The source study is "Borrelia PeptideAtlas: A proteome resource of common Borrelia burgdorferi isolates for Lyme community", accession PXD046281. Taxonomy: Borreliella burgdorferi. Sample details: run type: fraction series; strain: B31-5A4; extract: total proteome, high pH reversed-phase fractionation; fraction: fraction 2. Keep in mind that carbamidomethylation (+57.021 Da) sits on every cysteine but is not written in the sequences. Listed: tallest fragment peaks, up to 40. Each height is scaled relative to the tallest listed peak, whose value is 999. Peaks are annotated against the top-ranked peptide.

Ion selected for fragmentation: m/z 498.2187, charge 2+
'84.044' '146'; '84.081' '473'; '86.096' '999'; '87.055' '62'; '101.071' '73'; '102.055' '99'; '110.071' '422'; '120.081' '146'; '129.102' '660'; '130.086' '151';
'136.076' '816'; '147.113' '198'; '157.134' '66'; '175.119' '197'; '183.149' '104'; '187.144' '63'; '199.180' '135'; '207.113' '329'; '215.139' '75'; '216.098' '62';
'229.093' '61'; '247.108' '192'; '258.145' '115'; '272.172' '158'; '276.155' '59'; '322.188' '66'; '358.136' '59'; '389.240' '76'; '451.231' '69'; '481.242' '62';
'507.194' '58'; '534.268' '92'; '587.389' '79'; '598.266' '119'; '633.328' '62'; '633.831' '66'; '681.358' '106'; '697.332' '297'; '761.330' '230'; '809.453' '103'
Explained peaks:
y1+	175.119
y2+	322.188
y3+	451.231
y4+	598.266
y5+	761.330
y4-CH4SO+	534.268
y5-CH4SO+	697.332
a2+	207.113
imm(E-H2O)	84.044
imm(E)	102.055
imm(F)	120.081
imm(Y)	136.076
Proposed peptide: AYYM[+15.9949]EFR [very strong, 99%]
Formula: C46H62N10O13S
Theoretical neutral mass: 994.4219 Da
Share of listed intensity explained: 35%